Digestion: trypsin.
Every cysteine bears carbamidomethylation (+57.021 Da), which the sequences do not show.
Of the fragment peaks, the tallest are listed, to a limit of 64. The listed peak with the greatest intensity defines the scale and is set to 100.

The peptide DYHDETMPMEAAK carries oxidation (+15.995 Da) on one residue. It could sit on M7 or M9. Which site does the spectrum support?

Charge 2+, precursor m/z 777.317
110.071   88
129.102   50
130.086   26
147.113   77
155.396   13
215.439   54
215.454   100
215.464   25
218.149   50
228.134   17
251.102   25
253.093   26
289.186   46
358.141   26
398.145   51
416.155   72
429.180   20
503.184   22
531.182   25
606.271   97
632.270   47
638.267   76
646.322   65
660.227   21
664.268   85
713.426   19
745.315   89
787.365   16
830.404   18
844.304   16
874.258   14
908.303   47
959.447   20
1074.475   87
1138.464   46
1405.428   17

The modification is located at M7, i.e. DYHDETM(ox)PMEAAK. Modification at M7 explains b8++ at 503.184, y6 at 646.322 and b7 at 908.303; modification at M9 does not.

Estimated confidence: 0.99
Explained peaks: y11-CH4SO++ at 606.27, prec-CH4SO++ at 745.32, imm. H at 110.07, y10-CH4SO at 1074.48, y1 at 147.11, y11++ at 638.27, b3 at 416.16, y6 at 646.32, b3-H2O at 398.15, y2 at 218.15, y1-H2O at 129.10, b7 at 908.30, y10 at 1138.46, y3 at 289.19, y1-NH3 at 130.09, internal PME at 358.14, internal HD at 253.09, b4 at 531.18, a2 at 251.10, b8++ at 503.18, b5 at 660.23, internal PMEA at 429.18, y9-CH4SO at 959.45, y8-CH4SO at 830.40, b7-CH4SO at 844.30